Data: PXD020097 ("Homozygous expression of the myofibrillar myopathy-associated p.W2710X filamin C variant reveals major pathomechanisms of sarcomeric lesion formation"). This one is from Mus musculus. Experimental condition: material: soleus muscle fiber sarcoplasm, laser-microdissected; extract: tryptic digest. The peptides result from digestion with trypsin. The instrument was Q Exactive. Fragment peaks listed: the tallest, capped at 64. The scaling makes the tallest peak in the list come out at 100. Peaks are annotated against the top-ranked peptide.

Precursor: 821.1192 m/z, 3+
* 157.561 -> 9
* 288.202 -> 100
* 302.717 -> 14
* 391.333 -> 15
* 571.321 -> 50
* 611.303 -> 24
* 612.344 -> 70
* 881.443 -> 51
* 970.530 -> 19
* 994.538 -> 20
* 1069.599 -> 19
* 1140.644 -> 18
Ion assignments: 288.202 = y2, 571.321 = y5, 970.530 = y9, 1069.599 = y10, 1140.644 = y11, 612.344 = b5, 881.443 = b8, 994.538 = b9, 611.303 = internal PGDIVE
Top hit: (cam)-ARDIVPGDIVEVAVGDKVPADIR
How sure: very weak
Lower-ranked matches: (cam)-ARDIVPGDIVEVAVGDKVPADLR (very weak)
The sequence fits with Ile and with Leu.
Observed mass: 2460.336 Da